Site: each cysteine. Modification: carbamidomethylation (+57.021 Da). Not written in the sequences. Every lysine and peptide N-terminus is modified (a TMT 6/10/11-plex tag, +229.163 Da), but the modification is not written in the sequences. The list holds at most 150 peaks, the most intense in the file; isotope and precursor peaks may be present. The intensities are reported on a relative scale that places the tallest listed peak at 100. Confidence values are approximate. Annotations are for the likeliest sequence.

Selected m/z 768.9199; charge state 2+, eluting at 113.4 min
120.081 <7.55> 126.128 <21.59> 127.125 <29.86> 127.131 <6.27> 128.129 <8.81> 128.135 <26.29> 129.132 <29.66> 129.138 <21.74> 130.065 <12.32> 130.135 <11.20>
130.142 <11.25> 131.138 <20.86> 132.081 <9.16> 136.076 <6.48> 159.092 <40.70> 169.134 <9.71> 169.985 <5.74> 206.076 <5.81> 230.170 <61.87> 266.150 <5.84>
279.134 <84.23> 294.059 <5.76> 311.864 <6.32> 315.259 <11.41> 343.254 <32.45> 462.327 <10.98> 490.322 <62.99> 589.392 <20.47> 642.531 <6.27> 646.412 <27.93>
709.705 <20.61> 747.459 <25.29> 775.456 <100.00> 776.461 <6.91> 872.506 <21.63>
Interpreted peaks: 279.13 y2 +PY; 343.25 b1 +L; 490.32 b2 +F; 589.39 b3 +V; 646.41 b4 +G; 775.46 b5 +E; 872.51 b6 +P; 315.26 a1; 462.33 a2; 747.46 a5; 120.08 imm F; 136.08 imm Y; 159.09 imm W; 230.17 cleaved tag; 126.13 tag reporter; 127.13 tag reporter; 127.13 tag reporter; 128.13 tag reporter; 128.14 tag reporter; 129.13 tag reporter; 129.14 tag reporter; 130.14 tag reporter; 130.14 tag reporter; 131.14 tag reporter; 776.46 b5+i
Plausible peptides:
* LFVGEPVWTPY, 99%
Molecular formula: C74[13C]4H110N13[15N]O18; Error: +1.7 ppm; Matched intensity: 89%; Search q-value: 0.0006; Taxon: Mus musculus; Neutral mass: 1535.825 Da; Peptide ends: one end was not made by the enzyme

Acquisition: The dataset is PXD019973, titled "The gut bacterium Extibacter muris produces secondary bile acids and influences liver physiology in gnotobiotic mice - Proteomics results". Sample from Mus musculus. Liver lysed in urea/CHAPS buffer, desalted, TMT-10-plex labelled; nano-UPLC (C18, 150 min gradient) on Q Exactive HF; search against mouse UniProt in ProteomeDiscoverer 2.2. The protein sample was treated with trypsin for digestion. The instrument in this experiment was Q Exactive HF.